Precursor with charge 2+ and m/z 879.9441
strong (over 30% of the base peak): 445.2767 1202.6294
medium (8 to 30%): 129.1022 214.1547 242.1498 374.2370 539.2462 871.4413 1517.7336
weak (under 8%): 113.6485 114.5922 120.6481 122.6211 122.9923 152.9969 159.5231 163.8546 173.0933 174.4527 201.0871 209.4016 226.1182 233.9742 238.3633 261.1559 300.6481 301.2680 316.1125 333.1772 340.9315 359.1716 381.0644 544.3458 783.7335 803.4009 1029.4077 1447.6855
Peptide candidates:
  QLAEDPFNNWVALNK - 90%
PTMs: none; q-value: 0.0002; Order not fixed by the main ion series: Q1-L2, A3-D5, P6-W10, N14-K15
Annotated peaks:
m/z 261.1559: y2 +NK
m/z 374.2370: y3 +L
m/z 445.2767: y4 +A
m/z 544.3458: y5 +V
m/z 1202.6294: y10
m/z 1517.7336: y13 +AED
m/z 242.1498: b2 +QL
m/z 129.1022: y1-H2O
m/z 539.2462: b5-H2O
m/z 214.1547: a2
m/z 173.0933: AE-CO internal
m/z 201.0871: AE internal
m/z 316.1125: AED internal
m/z 359.1716: PFN internal

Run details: Proteolysis: trypsin. For these measurements the instrument was Orbitrap Fusion Lumos. Fragments with a clear isotope pattern were recalculated as singly charged ions.